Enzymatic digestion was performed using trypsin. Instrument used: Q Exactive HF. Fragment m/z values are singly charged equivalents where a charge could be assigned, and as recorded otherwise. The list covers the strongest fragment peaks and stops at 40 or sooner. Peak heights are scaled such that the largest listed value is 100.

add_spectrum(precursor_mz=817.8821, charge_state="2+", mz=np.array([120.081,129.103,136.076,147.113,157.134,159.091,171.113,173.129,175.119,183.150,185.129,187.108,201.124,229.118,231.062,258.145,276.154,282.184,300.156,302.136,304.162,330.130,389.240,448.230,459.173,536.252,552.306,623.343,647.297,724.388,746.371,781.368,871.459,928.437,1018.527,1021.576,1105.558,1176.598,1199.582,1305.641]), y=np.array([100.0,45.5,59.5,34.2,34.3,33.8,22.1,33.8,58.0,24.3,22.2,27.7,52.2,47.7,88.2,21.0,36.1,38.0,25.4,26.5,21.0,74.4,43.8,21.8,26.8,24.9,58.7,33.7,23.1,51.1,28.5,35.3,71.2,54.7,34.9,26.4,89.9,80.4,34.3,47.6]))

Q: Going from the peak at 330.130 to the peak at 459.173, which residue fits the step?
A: Delta = 129.043; match: glutamate (E) (residue mass 129.043).

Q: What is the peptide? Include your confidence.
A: DDVEASFFTAYLEK (0.99)

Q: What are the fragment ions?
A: 120.081 is imm F, 129.103 is y1-H2O, 136.076 is imm Y, 147.113 is y1, 201.124 is internal VE-CO, 229.118 is internal VE, 231.062 is b2, 258.145 is y2-H2O, 276.154 is y2, 300.156 is internal VEA, 302.136 is a3, 330.130 is b3, 389.240 is y3, 459.173 is b4, 552.306 is y4, 623.343 is y5, 724.388 is y6, 871.459 is y7, 1018.527 is y8, 1105.558 is y9, 1176.598 is y10, 1305.641 is y11